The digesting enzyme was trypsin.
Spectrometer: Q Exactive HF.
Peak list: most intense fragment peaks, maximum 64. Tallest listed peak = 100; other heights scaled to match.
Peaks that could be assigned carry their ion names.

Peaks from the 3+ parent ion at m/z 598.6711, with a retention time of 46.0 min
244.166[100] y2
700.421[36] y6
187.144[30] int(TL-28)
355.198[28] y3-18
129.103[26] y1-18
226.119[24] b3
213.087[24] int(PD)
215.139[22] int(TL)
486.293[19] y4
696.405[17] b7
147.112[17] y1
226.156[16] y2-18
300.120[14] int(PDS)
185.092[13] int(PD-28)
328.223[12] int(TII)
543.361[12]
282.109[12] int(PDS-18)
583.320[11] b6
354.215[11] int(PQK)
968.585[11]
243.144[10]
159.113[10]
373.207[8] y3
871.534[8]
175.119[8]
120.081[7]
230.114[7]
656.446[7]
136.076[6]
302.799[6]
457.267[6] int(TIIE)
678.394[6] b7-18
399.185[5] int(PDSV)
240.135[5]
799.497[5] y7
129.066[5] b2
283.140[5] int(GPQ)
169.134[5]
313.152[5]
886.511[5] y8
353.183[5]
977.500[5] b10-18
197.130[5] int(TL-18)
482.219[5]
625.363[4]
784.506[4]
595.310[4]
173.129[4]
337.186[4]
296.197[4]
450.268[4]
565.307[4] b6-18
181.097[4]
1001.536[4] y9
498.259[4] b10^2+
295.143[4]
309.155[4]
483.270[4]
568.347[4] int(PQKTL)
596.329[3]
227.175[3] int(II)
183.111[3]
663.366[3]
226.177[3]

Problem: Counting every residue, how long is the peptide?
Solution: Residue count: 17.

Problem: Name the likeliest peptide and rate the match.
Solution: AGPQKTLPDSVTIIEPK, firm

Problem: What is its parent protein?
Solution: 40S ribosomal protein S3 (IFM53868_02838, A0ABQ1AEP7, Aspergillus udagawae), residues 201 to 217 (other genes whose proteins hold it: 2).

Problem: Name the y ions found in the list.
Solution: y1, y2, y3, y4, y6, y7, y8 and y9.

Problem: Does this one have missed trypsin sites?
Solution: The chain stayed uncut after K5, which makes 1.